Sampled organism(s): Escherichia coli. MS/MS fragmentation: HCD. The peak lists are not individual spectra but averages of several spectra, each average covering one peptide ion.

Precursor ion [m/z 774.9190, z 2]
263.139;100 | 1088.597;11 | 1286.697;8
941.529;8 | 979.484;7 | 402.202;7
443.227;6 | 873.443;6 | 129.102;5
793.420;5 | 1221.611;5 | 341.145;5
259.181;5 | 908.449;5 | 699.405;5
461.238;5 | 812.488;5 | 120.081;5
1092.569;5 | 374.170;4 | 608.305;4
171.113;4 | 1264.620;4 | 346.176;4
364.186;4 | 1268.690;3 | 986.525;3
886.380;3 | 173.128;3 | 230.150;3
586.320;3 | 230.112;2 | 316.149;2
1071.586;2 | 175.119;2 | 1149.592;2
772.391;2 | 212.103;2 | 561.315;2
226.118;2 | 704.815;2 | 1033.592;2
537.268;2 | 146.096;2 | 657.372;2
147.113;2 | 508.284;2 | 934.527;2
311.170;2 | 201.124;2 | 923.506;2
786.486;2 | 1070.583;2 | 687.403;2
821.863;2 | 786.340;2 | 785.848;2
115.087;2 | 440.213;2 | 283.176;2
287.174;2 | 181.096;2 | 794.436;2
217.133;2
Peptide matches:
1. TKLNELLEFPTPF - 99%
Modifications: none; Elemental formula: C74H113N15O21; Monoisotopic mass: 1547.8235 Da; Matched intensity: 59%; Cleavages seen: 9 of 12; Protein match: UPF0250 protein YbeD (ybeD, P0A8J4); Order not fixed by the main ion series: T1-K2, L3-N4, P12-F13
Fragment annotation: y2 at 263.14, b9 at 1088.60, b11 at 1286.70, b8 at 941.53, y4-H2O at 443.23, b6 at 699.41, y4 at 461.24, b7 at 812.49, immonium F at 120.08, y9 at 1092.57, int. EFP at 374.17, y5 at 608.31, y3-H2O at 346.18, y3 at 364.19, b11-H2O at 1268.69, b2 at 230.15, b5 at 586.32, b9-H2O isotope at 1071.59, b9-H2O at 1070.58